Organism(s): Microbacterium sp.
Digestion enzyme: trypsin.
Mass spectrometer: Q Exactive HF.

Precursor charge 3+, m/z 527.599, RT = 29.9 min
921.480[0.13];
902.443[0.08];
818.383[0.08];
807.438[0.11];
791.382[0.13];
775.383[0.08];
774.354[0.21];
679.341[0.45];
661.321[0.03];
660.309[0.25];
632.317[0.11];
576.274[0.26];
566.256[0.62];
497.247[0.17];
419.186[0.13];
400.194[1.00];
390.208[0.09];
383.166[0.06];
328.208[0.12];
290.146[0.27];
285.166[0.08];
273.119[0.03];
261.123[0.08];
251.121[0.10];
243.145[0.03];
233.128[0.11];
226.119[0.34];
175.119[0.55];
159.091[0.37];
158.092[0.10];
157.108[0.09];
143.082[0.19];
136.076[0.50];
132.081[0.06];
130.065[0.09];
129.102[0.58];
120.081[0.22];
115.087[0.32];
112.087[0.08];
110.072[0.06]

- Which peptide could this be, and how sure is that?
  #1 RQDPYNKLFEDR 99%

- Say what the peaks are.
  400.19 b3; 566.26 y4; 175.12 y1; 136.08 immonium Y; 679.34 y5; 290.15 y2; 660.31 b5; 120.08 immonium F; 774.35 b6; 497.25 b4; 921.48 y7; 419.19 y3; 233.13 int. PY-CO; 632.32 a5; 807.44 y6; 158.09 y1-NH3; 157.11 y1-H2O; 902.44 b7; 112.09 immonium R-NH3; 261.12 int. PY; 285.17 b2; 383.17 b3-NH3; 273.12 y2-NH3; 243.15 int. NK

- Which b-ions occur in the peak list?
  b2, b3, b4, b5, b6 and b7.

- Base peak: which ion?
  Ion: b3. m/z: 400.194. Corresponds to the first 3 residues (RQD), charge 1+.